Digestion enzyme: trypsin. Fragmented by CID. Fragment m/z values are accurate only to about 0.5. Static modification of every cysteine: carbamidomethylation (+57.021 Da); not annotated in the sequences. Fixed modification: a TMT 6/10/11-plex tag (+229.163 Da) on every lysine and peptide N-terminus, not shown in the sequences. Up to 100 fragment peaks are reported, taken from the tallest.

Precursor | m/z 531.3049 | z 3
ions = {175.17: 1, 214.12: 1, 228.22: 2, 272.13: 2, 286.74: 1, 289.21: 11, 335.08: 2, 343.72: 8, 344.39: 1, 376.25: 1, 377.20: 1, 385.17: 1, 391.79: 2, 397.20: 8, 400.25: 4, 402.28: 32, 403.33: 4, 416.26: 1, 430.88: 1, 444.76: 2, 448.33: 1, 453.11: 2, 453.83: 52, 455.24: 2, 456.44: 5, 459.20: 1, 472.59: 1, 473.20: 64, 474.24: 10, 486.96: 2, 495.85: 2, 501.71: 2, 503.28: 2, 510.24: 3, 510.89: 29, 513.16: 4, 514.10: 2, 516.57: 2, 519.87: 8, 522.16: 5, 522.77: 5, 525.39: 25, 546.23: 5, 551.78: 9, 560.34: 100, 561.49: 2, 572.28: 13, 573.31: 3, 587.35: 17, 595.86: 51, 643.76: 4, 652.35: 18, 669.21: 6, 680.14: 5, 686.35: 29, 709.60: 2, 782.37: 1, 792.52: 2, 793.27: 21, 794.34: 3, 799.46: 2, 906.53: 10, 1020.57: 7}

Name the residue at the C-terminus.
Arginine [R].

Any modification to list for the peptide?
No.

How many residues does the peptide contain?
Peptide length = 12 residues.

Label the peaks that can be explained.
y2: 289.21
y3: 402.28
y4: 473.20
y5: 572.28
y6: 686.35
y6(2+): 343.72
y7(2+): 400.25
b4: 680.14
b5: 793.27
b5(2+): 397.20
b6: 906.53
b6(2+): 453.83
b7: 1020.57
b7(2+): 510.89
b8(2+): 560.34
b9(2+): 595.86
b11(2+): 709.60
b8-H2O(2+) or b8-NH3(2+): 551.78
b10(2+) or a4: 652.35
prec-H2O(3+): 525.39
y3+i: 403.33
y4+i: 474.24
y5+i: 573.31
b5+i: 794.34

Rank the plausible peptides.
- YATDLLNVALNR, 0.99